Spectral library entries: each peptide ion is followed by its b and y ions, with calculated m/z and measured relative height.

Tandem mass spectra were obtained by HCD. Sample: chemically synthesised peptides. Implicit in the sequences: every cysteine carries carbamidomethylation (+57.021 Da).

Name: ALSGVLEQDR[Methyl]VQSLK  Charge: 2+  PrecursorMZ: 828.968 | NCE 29
147.113 17 y1+
185.128 15 b2+
260.197 16 y2+
272.160 2 b3+
329.182 15 b4+
347.229 25 y3+
428.250 30 b5+
475.287 12 y4+
541.334 9 b6+
615.346 21 y10++
655.857 5 b12++
664.880 10 y11++
670.377 9 b7+
693.391 21 y12++
699.373 16 b13++
736.907 100 y13++
744.473 34 y6+
793.449 14 y14++
798.436 5 b8+
859.500 10 y7+
913.463 10 b9+
987.558 27 y8+
1083.579 14 b10+
1116.601 46 y9+
1182.648 16 b11+
1229.685 70 y10+
1310.706 26 b12+
1328.753 4 y11+
1385.775 3 y12+
1397.738 11 b13+
1472.807 19 y13+
1510.822 18 b14+

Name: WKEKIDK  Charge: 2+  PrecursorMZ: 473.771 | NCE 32
147.113 42 y1+
262.140 34 y2+
315.182 5 b2+
375.224 19 y3+
380.732 5 y6++
444.224 5 b3+
503.319 19 y4+
632.361 100 y5+
685.403 3 b5+
760.456 73 y6+
800.430 16 b6+

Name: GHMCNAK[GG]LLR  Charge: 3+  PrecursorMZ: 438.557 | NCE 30
175.119 33 y1+
195.088 41 b2+
288.203 38 y2+
300.604 2 b5++
322.216 4 y4++
326.128 20 b3+
336.123 3 b6++
401.287 100 y3+
457.192 2 b7++
486.159 10 b4+
494.771 4 y7++
560.292 3 y8++
600.202 16 b5+
628.821 3 y9++
643.425 29 y4+
671.239 19 b6+
714.462 9 y5+
828.505 4 y6+
913.377 1 b7+
988.536 2 y7+

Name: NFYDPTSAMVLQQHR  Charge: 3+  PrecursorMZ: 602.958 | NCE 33
175.119 21 y1+
262.119 27 b2+
312.178 15 y2+
341.193 3 y5++
390.727 3 y6++
425.182 11 b3+
440.236 18 y3+
456.248 4 y7++
491.766 4 y8++
535.282 16 y9++
540.209 3 b4+
568.295 38 y4+
585.806 12 y10++
634.332 100 y11++
681.379 62 y5+
691.846 23 y12++
773.378 15 y13++
780.448 37 y6+
846.912 1 y14++
911.488 38 y7+
982.525 19 y8+
1069.557 27 y9+
1170.605 10 y10+
1267.658 7 y11+

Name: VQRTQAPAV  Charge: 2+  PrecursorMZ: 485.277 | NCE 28
118.086 7 y1+
189.123 3 y2+
228.134 3 b2+
286.176 50 y3+
307.174 3 b5++
342.693 13 b6++
357.213 6 y4+
384.235 3 b3+
391.219 24 b7++
426.738 14 b8++
485.283 6 b4+
586.320 1 y6+
613.342 15 b5+
684.379 100 b6+
742.421 10 y7+
852.469 26 b8+
870.479 5 y8+

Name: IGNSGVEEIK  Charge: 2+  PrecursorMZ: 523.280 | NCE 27
147.113 10 y1+
171.113 29 b2+
260.197 12 y2+
285.156 13 b3+
372.188 10 b4+
381.206 2 y7++
389.239 5 y3+
438.227 12 y8++
466.738 1 y9++
518.282 13 y4+
528.278 2 b6+
617.350 7 y5+
674.372 37 y6+
761.404 34 y7+
786.363 4 b8+
875.447 42 y8+
899.447 2 b9+
932.468 100 y9+

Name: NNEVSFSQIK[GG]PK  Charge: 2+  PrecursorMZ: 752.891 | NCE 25
147.113 4 y1+
229.093 32 b2+
244.166 35 y2+
358.136 58 b3+
457.204 18 b4+
486.303 22 y3+
544.236 6 b5+
599.388 8 y4+
638.848 2 y10++
695.870 9 y11++
727.446 7 y5+
814.478 26 y6+
961.547 28 y7+
1019.479 6 b9+
1048.579 100 y8+
1147.647 49 y9+
1261.617 15 b10+
1276.690 10 y10+

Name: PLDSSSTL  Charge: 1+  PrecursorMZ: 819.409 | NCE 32
211.144 30 b2+
233.150 8 y2+
326.171 100 b3+
407.214 3 y4+
413.203 48 b4+
500.235 17 b5+
587.267 7 b6+
688.315 7 b7+

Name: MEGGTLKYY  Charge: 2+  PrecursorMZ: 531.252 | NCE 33
182.081 65 y1+
261.090 100 b2+
318.112 14 b3+
344.189 2 y5++
345.145 56 y2+
375.133 28 b4+
473.239 83 y3+
476.181 14 b5+
586.324 27 y4+
589.265 10 b6+
687.371 5 y5+
717.360 4 b7+
744.393 7 y6+
801.414 78 y7+
880.423 12 b8+
930.457 39 y8+

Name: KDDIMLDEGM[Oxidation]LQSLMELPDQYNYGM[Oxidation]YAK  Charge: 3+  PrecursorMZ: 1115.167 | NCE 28
147.113 4 y1+
218.150 5 y2+
381.213 6 y3+
472.240 6 b4+
585.270 14 y5+
603.281 12 b5+
683.293 39 y11++
703.321 4 b12++
716.365 21 b6+
739.835 6 y12++
746.837 16 b13++
748.333 9 y6+
803.379 6 b14++
831.392 11 b7+
862.376 12 y7+
933.420 5 b16++
960.434 5 b8+
1017.456 5 b9+
1025.440 14 y8+
1153.498 6 y9+
1164.491 12 b10+
1268.525 4 y10+
1277.575 12 b11+
1365.578 100 y11+
1405.634 5 b12+
1478.662 10 y12+
1607.705 10 y13+

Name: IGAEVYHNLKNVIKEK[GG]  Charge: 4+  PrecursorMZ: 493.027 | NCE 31
171.113 28 b2+
242.150 9 b3+
261.156 15 y1+
390.198 9 y2+
446.261 3 y10+++
518.293 24 y3+
533.639 7 y12+++
543.338 4 y8++
576.653 10 y13+++
600.332 100 y14+++
619.339 66 y15+++
620.328 15 b11++
631.377 35 y4+
668.888 28 y10++
730.446 15 y5+
750.420 46 y11++
799.954 36 y12++
844.489 27 y6+
864.476 17 y13++
884.426 21 b8+

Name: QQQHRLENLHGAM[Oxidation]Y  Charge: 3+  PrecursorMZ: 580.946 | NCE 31
182.081 64 y1+
257.124 23 b2+
329.117 100 y2+
400.154 8 y3+
457.175 14 y4+
517.760 16 b8++
574.302 16 b9++
594.234 20 y5+
610.298 16 y10++
642.831 26 b10++
671.342 48 b11++
678.343 7 b5+
678.828 39 y11++
706.861 39 b12++
742.857 39 y12++
780.378 22 b13++
806.886 18 y13++
1147.597 17 b9+

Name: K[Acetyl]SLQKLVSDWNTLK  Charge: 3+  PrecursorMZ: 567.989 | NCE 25
147.113 9 y1+
258.145 13 b2+
260.197 2 y2+
314.195 4 b5++
361.245 2 y3+
370.737 26 b6++
371.229 13 b3+
420.271 22 b7++
432.217 9 y7++
463.787 5 b8++
475.287 6 y4+
481.751 4 y8++
499.287 10 b4+
521.301 6 b9++
602.340 8 y10++
614.340 4 b10++
627.382 16 b5+
661.367 17 y5+
666.370 6 y11++
671.362 2 b11++
721.886 5 b12++
722.912 22 y12++
740.466 36 b6+
766.428 27 y13++
776.394 19 y6+
839.535 11 b7+
863.426 100 y7+
962.494 25 y8+
1041.594 1 b9+
1075.578 6 y9+